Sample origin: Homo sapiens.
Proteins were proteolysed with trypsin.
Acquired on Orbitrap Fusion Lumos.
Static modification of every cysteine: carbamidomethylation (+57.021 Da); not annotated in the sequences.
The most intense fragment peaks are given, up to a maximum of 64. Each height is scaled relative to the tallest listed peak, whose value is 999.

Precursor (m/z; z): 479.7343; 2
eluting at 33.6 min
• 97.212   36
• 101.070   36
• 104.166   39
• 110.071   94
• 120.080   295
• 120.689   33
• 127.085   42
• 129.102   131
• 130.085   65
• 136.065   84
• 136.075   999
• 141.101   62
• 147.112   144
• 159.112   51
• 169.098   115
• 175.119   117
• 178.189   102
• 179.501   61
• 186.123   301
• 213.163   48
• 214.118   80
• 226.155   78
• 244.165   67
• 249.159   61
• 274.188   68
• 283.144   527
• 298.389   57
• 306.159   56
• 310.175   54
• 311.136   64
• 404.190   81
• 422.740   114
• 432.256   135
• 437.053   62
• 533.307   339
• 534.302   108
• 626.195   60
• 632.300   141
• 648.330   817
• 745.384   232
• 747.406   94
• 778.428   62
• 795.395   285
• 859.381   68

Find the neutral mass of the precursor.
The m/z less the proton mass (1.00728), all multiplied by 2, is 957.454 Da.

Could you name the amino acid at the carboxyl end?
Residue: arginine (R).

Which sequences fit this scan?
YFDTAVSR - 85% / other - 15%

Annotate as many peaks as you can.
120.080 F immonium | 136.075 Y immonium | 175.119 y1 | 283.144 a2 | 311.136 b2 | 432.256 y4 | 533.307 y5 | 648.330 y6 | 795.395 y7

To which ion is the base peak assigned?
m/z 136.075 corresponds to Y immonium, i.e. the immonium ion of tyrosine.

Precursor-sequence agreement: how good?
Expected m/z 479.7351; deviation -1.6 ppm.

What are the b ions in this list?
b2.